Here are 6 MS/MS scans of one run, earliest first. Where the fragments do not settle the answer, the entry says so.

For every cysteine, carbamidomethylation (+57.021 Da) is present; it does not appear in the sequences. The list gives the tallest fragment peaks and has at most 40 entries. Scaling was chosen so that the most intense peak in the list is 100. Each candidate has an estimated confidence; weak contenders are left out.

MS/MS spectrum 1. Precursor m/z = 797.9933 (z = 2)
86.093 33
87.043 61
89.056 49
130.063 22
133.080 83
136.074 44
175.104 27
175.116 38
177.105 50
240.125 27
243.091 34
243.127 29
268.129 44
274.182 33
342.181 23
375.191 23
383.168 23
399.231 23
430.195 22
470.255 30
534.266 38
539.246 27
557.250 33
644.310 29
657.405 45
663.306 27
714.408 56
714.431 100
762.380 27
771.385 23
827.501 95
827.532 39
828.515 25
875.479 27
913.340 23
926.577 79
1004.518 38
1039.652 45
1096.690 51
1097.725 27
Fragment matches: no assignments
Peptide call: unknown

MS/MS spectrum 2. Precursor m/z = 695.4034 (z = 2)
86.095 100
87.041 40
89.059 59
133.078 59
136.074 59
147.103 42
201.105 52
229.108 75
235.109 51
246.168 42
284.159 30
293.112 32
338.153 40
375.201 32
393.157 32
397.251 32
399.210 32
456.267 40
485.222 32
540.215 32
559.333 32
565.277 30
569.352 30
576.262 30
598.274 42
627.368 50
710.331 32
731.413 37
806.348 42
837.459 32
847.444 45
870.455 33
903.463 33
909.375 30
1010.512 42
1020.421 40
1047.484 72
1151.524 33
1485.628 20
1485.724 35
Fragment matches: no assignments
Peptide call: no confident match

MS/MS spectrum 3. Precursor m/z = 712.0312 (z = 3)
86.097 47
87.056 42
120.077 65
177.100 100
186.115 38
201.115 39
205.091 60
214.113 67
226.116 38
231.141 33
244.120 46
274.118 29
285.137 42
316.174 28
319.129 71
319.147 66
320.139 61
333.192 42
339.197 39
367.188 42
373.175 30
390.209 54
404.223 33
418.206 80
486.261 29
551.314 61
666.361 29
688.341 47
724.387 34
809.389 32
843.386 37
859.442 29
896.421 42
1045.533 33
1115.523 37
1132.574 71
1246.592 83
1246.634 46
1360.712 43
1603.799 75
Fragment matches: no assignments
Peptide call: unassigned

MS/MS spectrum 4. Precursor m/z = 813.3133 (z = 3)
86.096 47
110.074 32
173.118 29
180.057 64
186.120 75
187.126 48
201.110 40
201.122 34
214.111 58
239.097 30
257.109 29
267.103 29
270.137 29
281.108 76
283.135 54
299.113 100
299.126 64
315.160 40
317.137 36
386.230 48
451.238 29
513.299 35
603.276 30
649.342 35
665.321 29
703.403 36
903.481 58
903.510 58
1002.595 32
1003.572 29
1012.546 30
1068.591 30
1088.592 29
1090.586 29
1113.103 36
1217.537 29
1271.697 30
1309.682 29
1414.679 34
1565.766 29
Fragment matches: no assignments
Peptide call: unidentified

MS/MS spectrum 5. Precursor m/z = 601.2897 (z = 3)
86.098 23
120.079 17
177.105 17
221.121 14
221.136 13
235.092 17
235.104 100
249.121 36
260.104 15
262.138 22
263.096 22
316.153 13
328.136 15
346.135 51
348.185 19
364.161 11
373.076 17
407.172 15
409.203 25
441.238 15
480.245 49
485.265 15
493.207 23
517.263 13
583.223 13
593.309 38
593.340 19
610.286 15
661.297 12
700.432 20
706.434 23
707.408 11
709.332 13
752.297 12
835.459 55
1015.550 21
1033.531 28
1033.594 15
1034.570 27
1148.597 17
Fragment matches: no assignments
Peptide call: no peptide assigned

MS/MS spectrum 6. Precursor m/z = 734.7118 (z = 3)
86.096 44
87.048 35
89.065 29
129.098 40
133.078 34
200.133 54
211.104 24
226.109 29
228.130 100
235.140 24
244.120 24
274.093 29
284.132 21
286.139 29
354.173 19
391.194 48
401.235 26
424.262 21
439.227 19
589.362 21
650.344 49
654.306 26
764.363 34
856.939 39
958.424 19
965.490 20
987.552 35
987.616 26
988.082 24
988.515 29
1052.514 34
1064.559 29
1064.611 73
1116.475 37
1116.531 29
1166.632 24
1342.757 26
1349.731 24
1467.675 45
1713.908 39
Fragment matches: no assignments
Peptide call: unknown

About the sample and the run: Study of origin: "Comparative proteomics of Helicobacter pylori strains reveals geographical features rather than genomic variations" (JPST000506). Sample details: organism: Helicobacter pylori. enzyme=trypsin.